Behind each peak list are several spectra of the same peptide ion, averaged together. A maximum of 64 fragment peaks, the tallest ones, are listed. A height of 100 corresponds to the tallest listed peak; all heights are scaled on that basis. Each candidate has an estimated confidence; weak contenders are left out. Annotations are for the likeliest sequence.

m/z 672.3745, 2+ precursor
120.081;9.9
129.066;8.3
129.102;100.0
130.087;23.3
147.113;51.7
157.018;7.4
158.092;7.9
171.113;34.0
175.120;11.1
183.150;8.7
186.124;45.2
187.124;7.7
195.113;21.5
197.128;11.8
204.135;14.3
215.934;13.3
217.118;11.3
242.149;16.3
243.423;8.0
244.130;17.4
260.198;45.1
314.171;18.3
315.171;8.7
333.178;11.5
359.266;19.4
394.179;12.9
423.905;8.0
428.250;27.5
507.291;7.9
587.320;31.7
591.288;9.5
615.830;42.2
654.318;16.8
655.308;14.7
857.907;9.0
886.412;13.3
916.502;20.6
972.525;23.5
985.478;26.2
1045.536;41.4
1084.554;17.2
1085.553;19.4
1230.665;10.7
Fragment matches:
y_1 +K: 147.113
y_2 +I: 260.198
y_3 +V: 359.266
y_8: 916.502
y_9 +E: 1045.536
y_10++ +K: 587.320
y_11 +G: 1230.665
y_11++: 615.830
b_2 +IG: 171.113
b_4 +KE: 428.250
b_7++ +EDD: 394.179
b_8 +V: 886.412
b_9 +V: 985.478
b_10 +V: 1084.554
y_1-H2O: 129.102
y_1-NH3: 130.087
b_6-H2O: 654.318
b_6-NH3: 655.308
int GK: 186.124
int DVV: 314.171
int GKE: 315.171
int GK isotope: 187.124
b_10 isotope: 1085.553
Top hit: IGKEEDDVVVIK, probability 99%
Modified residues: none
Molecular formula: C59H102N14O21
Monoisotopic mass: 1342.7344 Da
Cleavages seen: 9 of 11
Protein match: Transcription elongation factor GreA (greA, P0A6W5)
Species: Escherichia coli
Residues the ladder does not order: E5-D7

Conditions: The sample material stems from Escherichia coli. These are HCD spectra.